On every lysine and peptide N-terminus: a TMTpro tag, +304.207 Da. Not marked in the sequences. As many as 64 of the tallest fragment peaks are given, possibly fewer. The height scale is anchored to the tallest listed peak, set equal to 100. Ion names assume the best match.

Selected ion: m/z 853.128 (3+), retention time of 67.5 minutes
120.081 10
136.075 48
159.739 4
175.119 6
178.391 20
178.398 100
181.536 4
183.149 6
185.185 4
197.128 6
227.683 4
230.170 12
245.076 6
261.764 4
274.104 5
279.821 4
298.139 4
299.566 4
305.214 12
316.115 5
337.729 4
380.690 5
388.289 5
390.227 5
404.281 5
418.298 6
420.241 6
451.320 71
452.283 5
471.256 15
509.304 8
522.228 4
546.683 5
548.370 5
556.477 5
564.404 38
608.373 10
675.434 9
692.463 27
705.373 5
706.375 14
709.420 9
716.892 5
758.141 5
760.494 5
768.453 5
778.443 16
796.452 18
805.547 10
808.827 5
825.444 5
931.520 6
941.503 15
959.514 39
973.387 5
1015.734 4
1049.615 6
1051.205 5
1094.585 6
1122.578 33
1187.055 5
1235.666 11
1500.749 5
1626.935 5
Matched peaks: 120.081 = Imm-F, 136.075 = Imm-Y, 245.076 = int DE, 274.104 = int SDA, 305.214 = whole tag, 316.115 = int ADE, 451.320 = y1, 452.283 = b1, 509.304 = b2, 564.404 = y2, 608.373 = b3, 675.434 = y3-NH3, 692.463 = y3, 709.420 = b4, 768.453 = a5, 778.443 = b5-H2O, 796.452 = b5, 805.547 = y4, 931.520 = a6, 941.503 = b6-H2O, 959.514 = b6, 1049.615 = y6, 1094.585 = a7, 1122.578 = b7, 1235.666 = b8
Candidate peptides:
1. FGVTSYYLSDADEIQIK: confident
PTMs: only the fixed ones
Chemical formula: C105[13C]14H183N21[15N]4O36
Share of listed intensity explained: 57%
Protein: Glutamate synthase [NADH] (GLT1, Q12680)
Position in protein: 998-1014
Order not fixed by the main ion series: S9-A11, D12-E13

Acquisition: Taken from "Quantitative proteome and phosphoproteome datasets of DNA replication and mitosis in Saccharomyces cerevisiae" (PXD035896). Species sampled: Saccharomyces cerevisiae. The sample: strain: W303; material: cells; genotype: wild type; medium: YEPD (yeast extract, peptone, glucose); method: TMT isobaric labelling. Digestion: trypsin. Peptide fragmentation: HCD.